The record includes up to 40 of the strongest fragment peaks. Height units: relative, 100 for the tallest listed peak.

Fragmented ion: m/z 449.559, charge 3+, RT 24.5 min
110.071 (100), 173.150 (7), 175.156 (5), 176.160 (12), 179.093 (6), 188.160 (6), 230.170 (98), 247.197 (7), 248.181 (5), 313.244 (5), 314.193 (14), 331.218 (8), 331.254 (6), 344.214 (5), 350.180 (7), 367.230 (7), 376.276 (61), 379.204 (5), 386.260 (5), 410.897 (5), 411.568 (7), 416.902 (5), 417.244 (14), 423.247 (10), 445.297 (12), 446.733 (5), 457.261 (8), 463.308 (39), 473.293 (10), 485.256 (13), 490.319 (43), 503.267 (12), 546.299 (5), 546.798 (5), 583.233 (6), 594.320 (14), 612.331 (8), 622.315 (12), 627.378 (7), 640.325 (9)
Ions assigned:
H immonium 110.071
intact tag 230.170
y3++ 314.193
y1 376.276
precursor-H3PO4+++ 416.902
y2-NH3 473.293
b3-H3PO4 485.256
y2 490.319
b3 583.233
b4-H3PO4 622.315
y3 627.378
Proposed sequence: (tmt)-S(ph)GEHHNK(tmt)
P(correct): 0.98
Next best: none close
Modified residues: a TMT 6/10/11-plex tag on the N-terminus, phosphorylation on S1 and a TMT 6/10/11-plex tag on K7 | Theoretical neutral mass: 1345.6546 Da | Share of listed intensity explained: 60% | Backbone bonds with an ion: 4 of 6 | Protein's organism: Plasmodium falciparum | Precursor neutral mass: 1345.655 Da

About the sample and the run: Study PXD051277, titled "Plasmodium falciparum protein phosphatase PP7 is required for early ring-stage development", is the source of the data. Sample origin: Plasmodium falciparum 3D7. Saponin-lysed schizont pellets, urea lysis, LysC/trypsin digestion, TMT10plex labelling and pooling, SMOAC (TiO2 then Fe-NTA) phosphopeptide enrichment, basic reversed-phase fractionation; Orbitrap Eclipse with HCD MS2 or SPS-MS3 acquisition. The peptides come from proteins digested with trypsin. Fragmentation was carried out by HCD, with Orbitrap Eclipse as the instrument.